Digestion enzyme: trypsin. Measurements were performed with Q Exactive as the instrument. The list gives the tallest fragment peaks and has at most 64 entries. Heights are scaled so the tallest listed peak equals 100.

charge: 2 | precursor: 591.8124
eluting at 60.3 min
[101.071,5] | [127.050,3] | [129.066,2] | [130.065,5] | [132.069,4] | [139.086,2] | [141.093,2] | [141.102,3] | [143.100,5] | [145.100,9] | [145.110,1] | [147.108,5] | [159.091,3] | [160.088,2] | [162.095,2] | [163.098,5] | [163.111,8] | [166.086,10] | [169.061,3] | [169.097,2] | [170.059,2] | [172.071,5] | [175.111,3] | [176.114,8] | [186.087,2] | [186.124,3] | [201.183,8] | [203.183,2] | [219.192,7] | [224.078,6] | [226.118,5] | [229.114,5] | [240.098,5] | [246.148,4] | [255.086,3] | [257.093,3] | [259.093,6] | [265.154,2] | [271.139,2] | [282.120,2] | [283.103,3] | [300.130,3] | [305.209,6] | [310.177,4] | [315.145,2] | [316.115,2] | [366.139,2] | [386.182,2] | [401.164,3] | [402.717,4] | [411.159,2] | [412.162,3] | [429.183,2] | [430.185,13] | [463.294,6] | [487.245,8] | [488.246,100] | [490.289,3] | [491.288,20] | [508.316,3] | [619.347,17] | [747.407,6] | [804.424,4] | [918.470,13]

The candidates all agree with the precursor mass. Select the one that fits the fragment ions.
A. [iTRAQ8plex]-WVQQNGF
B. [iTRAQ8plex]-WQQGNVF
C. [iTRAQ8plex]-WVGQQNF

The peptide is [iTRAQ8plex]-WQQGNVF (B).

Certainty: very high
Assigned peaks: 101.07 [imm(Q)] | 159.09 [imm(W)] | 166.09 [y1] | 265.15 [y2] | 271.14 [int(GNV)] | 300.13 [int(QGN)] | 305.21 [intact tag] | 463.29 [a1] | 491.29 [b1] | 619.35 [b2] | 747.41 [b3] | 804.42 [b4] | 918.47 [b5]